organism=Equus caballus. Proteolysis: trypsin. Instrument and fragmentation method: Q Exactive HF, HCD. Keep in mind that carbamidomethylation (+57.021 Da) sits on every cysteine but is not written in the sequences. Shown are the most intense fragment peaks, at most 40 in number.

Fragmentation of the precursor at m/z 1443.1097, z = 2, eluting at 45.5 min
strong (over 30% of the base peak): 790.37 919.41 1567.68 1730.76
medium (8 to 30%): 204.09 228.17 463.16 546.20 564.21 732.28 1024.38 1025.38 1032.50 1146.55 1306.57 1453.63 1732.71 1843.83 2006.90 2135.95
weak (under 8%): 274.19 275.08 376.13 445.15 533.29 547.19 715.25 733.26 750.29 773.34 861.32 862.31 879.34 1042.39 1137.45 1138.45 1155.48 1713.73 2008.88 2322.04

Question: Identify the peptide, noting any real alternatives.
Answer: TSCNTWEYIYNFCNIEPCCVVR, probability 99%

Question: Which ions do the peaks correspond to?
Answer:
790.37 y6
1730.76 y13
919.41 y7
1567.68 y12
1306.57 y10
1843.83 y14
1453.63 y11
2006.90 y15
1146.55 y9
2135.95 y16
564.21 b5
1025.38 b8-NH3
732.28 b6-H2O
546.20 b5-H2O
1024.38 b8-H2O
1032.50 y8
463.16 b4
862.31 b7-NH3
1042.39 b8
861.32 b7-H2O
733.26 b6-NH3
1155.48 b9
275.08 int CN
1138.45 b9-NH3
376.13 int CNT
274.19 y2
750.29 b6
2322.04 y17
547.19 b5-NH3
1713.73 y13-NH3
879.34 b7
533.29 y4
773.34 y6-NH3
445.15 b4-H2O

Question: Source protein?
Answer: Beta-defensin (DEFB113, A0A3Q2HJN6), residues 44 to 65.

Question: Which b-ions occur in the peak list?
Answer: b4, b5, b6, b7, b8 and b9.

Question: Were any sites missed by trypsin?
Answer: There are none.